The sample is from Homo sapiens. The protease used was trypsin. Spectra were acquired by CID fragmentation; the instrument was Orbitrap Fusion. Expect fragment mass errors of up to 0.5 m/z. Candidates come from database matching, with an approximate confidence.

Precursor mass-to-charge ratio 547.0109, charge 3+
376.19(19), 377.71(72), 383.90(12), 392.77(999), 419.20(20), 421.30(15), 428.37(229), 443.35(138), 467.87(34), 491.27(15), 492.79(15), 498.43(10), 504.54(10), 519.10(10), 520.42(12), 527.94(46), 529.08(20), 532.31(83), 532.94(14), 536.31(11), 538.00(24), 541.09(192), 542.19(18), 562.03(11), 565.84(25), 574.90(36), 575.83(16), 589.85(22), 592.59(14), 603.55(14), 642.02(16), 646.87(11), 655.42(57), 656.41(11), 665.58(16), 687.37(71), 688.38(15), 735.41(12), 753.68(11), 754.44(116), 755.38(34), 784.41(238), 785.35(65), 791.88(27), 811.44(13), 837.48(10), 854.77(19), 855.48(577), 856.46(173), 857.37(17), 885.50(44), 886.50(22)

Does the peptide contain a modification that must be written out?
Yes. Modification entry: a TMT 6/10/11-plex tag on the N-terminus and a TMT 6/10/11-plex tag on K11.

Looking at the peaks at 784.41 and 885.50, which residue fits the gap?
The peaks are 101.09 apart, matching threonine (T) with residue mass 101.05.

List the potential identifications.
(tmt)-AIQIVTPPVDK(tmt), 0.99

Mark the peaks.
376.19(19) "unknown", 377.71(72) "b5^2", 383.90(12) "unknown", 392.77(999) "y5^2", 419.20(20) "b6-H2O^2", 421.30(15) "unknown", 428.37(229) "b6^2", 443.35(138) "y6^2", 467.87(34) "b7-H2O^2", 491.27(15) "unknown", 492.79(15) "unknown", 498.43(10) "unknown", 504.54(10) "unknown", 519.10(10) "unknown", 520.42(12) "unknown", 527.94(46) "unknown", 529.08(20) "unknown", 532.31(83) "unknown", 532.94(14) "unknown", 536.31(11) "unknown", 538.00(24) "unknown", 541.09(192) "parent-H2O^3", 542.19(18) "unknown", 562.03(11) "unknown", 565.84(25) "b9-H2O^2", 574.90(36) "b9^2", 575.83(16) "unknown", 589.85(22) "unknown", 592.59(14) "unknown", 603.55(14) "unknown", 642.02(16) "unknown", 646.87(11) "unknown", 655.42(57) "b4", 656.41(11) "b4+i", 665.58(16) "unknown", 687.37(71) "y4", 688.38(15) "y4+i", 735.41(12) "unknown", 753.68(11) "unknown", 754.44(116) "b5", 755.38(34) "b5+i", 784.41(238) "y5", 785.35(65) "y5+i", 791.88(27) "unknown", 811.44(13) "unknown", 837.48(10) "unknown", 854.77(19) "unknown", 855.48(577) "b6", 856.46(173) "b6+i", 857.37(17) "unknown", 885.50(44) "y6", 886.50(22) "y6+i"